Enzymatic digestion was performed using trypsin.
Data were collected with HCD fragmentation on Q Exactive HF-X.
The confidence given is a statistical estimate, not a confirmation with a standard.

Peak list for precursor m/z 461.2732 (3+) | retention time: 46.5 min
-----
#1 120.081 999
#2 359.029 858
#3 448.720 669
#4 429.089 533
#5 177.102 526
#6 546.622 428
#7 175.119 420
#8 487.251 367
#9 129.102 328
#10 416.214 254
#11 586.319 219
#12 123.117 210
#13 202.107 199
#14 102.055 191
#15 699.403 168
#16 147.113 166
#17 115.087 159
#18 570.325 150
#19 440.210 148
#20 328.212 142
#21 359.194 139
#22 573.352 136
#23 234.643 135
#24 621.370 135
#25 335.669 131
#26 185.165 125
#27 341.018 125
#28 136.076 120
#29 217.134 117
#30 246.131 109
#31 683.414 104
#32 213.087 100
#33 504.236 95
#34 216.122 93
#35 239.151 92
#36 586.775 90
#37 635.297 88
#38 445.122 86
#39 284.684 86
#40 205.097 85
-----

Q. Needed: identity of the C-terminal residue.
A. K = lysine.

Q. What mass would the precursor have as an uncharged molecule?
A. 1380.798 Da, which is the difference m/z − 1.00728 multiplied by 3.

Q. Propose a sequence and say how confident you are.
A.
  IKDNVLLVAGPDK, firm

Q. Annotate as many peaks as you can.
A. y1 147.113, y3 359.194, y4 416.214, y5 487.251, y6 586.319, y7 699.403, b5 570.325, b6 683.414, y1-18 129.102

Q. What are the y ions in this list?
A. y1, y3, y4, y5, y6 and y7.